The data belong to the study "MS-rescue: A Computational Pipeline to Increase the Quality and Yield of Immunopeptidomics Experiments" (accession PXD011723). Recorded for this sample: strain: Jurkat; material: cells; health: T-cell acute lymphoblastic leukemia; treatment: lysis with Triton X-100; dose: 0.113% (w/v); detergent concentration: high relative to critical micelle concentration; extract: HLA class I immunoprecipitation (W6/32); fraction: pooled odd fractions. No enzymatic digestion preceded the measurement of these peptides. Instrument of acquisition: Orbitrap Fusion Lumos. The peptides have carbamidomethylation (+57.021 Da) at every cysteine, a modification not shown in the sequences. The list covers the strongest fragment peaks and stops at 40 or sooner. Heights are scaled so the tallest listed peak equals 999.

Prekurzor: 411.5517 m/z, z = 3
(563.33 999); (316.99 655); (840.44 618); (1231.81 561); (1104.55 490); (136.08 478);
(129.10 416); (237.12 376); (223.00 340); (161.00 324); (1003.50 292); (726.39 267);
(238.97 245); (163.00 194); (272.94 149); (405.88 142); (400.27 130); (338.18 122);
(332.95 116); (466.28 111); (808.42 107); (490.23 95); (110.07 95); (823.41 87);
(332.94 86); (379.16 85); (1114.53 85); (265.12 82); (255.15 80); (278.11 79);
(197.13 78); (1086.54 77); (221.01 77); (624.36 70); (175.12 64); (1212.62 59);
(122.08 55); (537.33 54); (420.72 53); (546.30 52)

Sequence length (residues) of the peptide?
The peptide has 9 residues.

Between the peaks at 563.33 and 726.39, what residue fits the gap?
The observed gap, 163.06, agrees with the residue mass of tyrosine (Y), 163.06.

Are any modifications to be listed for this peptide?
No modifications to list.

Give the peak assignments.
175.12  y_1
338.18  y_2
466.28  y_3
563.33  y_4
726.39  y_5
840.44  y_6
420.72  y_6++
1003.50  y_7
1104.55  y_8
546.30  y_4-NH3
823.41  y_6-NH3
1086.54  y_8-H2O
490.23  b_4-NH3
405.88  precursor-NH3+++
237.12  internal TY-CO
265.12  internal TY
278.11  internal YN
379.16  internal TYN
136.08  immonium Y

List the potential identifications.
KTYNYPKYR
Assignment confidence: almost certain, 99%